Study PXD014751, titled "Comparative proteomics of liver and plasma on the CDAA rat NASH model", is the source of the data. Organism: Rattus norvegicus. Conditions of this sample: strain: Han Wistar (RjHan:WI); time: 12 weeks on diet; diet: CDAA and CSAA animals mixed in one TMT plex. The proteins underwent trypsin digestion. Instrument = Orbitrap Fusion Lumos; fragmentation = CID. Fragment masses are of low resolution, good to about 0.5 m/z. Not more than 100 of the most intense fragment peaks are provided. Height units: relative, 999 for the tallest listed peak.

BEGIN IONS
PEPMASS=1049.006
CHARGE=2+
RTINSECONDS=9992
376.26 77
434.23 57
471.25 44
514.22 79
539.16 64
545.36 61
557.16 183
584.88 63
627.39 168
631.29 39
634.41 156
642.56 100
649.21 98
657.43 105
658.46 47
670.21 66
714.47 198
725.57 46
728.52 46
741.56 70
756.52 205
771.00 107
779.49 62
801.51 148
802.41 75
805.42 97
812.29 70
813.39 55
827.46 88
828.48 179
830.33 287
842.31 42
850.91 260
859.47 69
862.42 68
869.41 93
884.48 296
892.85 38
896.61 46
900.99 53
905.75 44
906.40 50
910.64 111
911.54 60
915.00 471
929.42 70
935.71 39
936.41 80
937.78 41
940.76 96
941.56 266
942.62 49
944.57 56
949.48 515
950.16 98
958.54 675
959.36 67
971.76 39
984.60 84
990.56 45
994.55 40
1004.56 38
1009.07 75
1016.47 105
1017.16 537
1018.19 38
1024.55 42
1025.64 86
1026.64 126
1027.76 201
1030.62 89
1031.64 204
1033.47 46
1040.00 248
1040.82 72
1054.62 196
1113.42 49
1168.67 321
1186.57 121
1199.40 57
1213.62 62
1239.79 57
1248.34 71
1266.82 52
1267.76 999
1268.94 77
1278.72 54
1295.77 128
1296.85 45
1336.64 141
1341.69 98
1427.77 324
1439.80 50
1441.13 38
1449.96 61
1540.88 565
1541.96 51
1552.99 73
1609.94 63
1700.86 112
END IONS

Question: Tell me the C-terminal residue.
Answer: Y, that is, tyrosine.

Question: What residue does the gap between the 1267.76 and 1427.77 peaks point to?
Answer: That is a gap of 160.01, so it matches cysteine (C) with carbamidomethylation (residue mass 160.03).

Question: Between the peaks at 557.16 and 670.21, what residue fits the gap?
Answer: That is a gap of 113.05, so it matches leucine or isoleucine (L/I) (residue mass 113.08).

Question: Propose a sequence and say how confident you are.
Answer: (tmt)-HFIEQGINVC(cam)LC(cam)QSY, probability 99%

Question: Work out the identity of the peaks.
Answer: 557.16 y4 | 670.21 y5 +L | 830.33 y6 +C(cam) | 929.42 y7 +V | 1213.62 y10 +GIN | 1341.69 y11 +Q | 514.22 b2 +(tmt)-HF | 627.39 b3 +I | 756.52 b4 +E | 884.48 b5 +Q | 941.56 b6 +G | 1054.62 b7 +I | 1168.67 b8 +N | 1267.76 b9 +V | 634.41 b9^2+ | 1427.77 b10 +C(cam) | 714.47 b10^2+ | 1540.88 b11 +L | 771.00 b11^2+ | 1700.86 b12 +C(cam) | 915.00 b13^2+ +Q | 958.54 b14^2+ +S | 539.16 y4-18 | 812.29 y6-18 | 949.48 b14-18^2+ | 728.52 a4 | 1026.64 a7 | 1239.79 a9 | 1040.00 precursor-18^2+ | 942.62 b6 13C | 1268.94 b9 13C | 1541.96 b11 13C

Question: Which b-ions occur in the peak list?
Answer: b2, b3, b4, b5, b6, b7, b8, b9, b10, b11, b12, b13 and b14.

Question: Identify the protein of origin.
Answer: Aspartate aminotransferase, mitochondrial (Got2, P00507), residues 263 to 277; number of other genes with the same peptide: 1.

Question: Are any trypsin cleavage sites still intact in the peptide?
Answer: No missed sites.

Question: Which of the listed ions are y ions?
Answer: y4, y5, y6, y7, y10 and y11.